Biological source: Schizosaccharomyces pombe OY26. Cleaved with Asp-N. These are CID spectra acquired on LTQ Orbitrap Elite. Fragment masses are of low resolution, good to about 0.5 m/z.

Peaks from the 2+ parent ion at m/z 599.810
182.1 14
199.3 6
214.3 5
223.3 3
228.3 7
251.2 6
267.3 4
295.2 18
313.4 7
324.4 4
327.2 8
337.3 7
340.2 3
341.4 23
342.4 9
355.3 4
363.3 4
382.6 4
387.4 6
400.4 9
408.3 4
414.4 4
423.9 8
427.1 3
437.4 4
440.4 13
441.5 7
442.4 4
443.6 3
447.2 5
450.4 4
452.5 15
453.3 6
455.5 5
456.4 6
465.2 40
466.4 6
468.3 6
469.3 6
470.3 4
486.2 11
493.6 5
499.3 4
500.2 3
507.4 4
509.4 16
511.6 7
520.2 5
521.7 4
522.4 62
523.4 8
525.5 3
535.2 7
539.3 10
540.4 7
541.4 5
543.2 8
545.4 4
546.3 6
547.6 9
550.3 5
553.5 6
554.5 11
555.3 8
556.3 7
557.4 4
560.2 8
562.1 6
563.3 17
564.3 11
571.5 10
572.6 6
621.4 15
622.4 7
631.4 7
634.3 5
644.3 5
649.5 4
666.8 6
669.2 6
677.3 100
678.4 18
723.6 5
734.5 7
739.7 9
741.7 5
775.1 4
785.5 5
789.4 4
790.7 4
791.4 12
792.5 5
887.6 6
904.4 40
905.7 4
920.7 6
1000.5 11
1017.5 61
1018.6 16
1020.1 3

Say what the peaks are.
182.1,y1
251.2,a2
295.2,y2
408.3,y3
447.2,b3-H2O
465.2,b3
466.4,b3 iso1
522.4,y4
523.4,y4 iso1
560.2,b4-H2O
621.4,y5
622.4,y5 iso1
677.3,b5
678.4,b5 iso1
734.5,y6
791.4,b6
792.5,b6 iso1
904.4,b7
1000.5,b8-NH3
1017.5,b8
1018.6,b8 iso1

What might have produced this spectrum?
* DYWIVNILY [99%]

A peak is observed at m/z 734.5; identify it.
m/z 734.5 represents y6, namely the last 6 residues (IVNILY), charge 1+.

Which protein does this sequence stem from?
Dolichyl-phosphate-mannose--protein mannosyltransferase 2 (ogm2, Q9C100), residues 448 to 456.